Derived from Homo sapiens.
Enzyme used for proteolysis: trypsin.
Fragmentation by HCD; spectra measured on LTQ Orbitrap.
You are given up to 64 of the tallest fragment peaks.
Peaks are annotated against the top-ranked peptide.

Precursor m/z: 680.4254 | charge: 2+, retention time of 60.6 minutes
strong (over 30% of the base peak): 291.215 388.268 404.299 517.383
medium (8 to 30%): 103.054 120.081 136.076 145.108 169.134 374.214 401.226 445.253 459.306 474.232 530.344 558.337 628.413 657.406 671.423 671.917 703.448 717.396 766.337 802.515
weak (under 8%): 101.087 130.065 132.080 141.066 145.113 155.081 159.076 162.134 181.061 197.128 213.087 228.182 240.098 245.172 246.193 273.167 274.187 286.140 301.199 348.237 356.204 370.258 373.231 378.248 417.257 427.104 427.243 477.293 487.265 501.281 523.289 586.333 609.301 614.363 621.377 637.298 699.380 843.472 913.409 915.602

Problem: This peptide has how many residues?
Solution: Residue count: 9.

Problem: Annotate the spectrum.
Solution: y1 +K(+144.10) = 291.215, y2 +L = 404.299, y3 +L = 517.383, y4 +E(+57.02) = 703.448, y5 +V = 802.515, y6 +L = 915.602, b1 +(+144.10)-Q = 273.167, b2 +T = 374.214, b3 +A = 445.253, b4 +L = 558.337, b5 +V = 657.406, b6 +E(+57.02) = 843.472, y1-NH3 = 274.187, b2-H2O = 356.204, b3-H2O = 427.243, a1 = 245.172, a3 = 417.257, a4 = 530.344, p-H2O(2+) = 671.423, p-NH3(2+) = 671.917, int VE(+57.02) = 286.140, intact tag = 145.108

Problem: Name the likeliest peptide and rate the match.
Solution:
1) (+144.10)-QTALVE(+57.02)LLK(+144.10)	90%